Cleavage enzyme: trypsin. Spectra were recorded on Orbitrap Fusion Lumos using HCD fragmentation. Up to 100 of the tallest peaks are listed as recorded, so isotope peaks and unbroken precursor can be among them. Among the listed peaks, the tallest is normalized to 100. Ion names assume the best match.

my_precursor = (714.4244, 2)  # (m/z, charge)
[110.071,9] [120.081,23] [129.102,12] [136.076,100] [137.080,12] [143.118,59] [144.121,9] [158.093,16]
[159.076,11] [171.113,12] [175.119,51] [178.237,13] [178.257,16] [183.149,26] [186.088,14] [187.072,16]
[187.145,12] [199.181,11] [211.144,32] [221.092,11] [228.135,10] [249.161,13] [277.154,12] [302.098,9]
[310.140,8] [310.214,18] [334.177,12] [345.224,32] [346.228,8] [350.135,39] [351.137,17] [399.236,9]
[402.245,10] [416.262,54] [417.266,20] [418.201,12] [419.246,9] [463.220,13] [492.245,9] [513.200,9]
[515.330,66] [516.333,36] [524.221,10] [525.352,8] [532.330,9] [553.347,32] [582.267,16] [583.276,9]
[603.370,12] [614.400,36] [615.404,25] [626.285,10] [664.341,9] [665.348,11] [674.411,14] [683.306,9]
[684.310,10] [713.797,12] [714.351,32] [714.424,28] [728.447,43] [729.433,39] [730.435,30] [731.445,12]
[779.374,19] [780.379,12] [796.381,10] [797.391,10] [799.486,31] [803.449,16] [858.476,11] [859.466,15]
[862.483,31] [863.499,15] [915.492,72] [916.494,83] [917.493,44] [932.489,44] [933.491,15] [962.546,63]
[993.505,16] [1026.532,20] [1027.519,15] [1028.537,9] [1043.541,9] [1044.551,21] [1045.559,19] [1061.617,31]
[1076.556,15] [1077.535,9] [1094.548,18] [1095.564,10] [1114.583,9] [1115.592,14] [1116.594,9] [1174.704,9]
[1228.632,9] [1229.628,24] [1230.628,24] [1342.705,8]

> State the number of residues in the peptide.
It contains 13 residues.

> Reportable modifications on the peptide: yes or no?
None.

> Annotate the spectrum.
  120.081 immonium F
  129.102 a2
  136.076 immonium Y
  137.080 immonium Y iso1
  158.093 y1-17
  175.119 y1
  310.214 VPL internal
  419.246 y3
  532.330 y4
  714.424 precursor^2+
  728.447 y6
  799.486 y7
  962.546 y8
  1061.617 y9
  1174.704 y10

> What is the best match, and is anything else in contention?
GVPLVYAPVIFPR
ID confidence: 99%
Likely interfering peptide: GIYGEYLINAQGEDVVAGIR/3 at m/z 713.04, with b2 171.113, b3 334.177, y3 345.224, y4 416.262, y5 515.330, y6 614.400, b6 683.306, y7 729.433, y8 858.476, y9 915.492, b10 1094.548, y11 1114.583, y12 1228.632